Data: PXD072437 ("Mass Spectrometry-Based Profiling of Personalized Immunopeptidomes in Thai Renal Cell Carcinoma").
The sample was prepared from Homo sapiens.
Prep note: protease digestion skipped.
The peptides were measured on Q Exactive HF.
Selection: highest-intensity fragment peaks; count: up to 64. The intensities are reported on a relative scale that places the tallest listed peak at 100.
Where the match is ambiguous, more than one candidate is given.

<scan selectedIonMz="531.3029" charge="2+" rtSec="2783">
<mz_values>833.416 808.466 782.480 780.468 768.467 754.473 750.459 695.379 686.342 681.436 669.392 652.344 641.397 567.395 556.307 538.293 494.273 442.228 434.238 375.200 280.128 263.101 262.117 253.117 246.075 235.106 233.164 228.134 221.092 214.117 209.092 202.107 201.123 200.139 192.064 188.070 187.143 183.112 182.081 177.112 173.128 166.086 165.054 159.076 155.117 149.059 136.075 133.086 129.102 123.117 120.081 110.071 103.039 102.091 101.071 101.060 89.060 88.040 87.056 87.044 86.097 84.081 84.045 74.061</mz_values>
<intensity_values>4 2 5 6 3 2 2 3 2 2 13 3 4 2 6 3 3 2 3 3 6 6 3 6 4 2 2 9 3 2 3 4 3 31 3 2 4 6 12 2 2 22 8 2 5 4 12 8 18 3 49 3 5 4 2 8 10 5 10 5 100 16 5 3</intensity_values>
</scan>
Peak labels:
ion	m/z
y1+ +F	166.09
y2+ +N	280.13
b5+	556.31
b6+ +I	669.39
b7+ +I	782.48
y2-H2O+	262.12
y2-NH3+	263.10
y3-H2O+	375.20
b5-H2O+	538.29
a6+	641.40
int. IN-CO	200.14
int. VN	214.12
int. IN	228.13
int. NVDI	442.23
immonium K-NH3	84.08
immonium L/I	86.10
immonium N	87.06
immonium D	88.04
immonium F	120.08
Call: KVNVDIINF - fairly confident, 90%
Elemental formula: C49H80N12O14 | Monoisotopic mass: 1060.5917 Da | Explained intensity: 60% | Cleavages seen: 4 of 8 | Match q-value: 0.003 | Precursor neutral mass: 1060.591 Da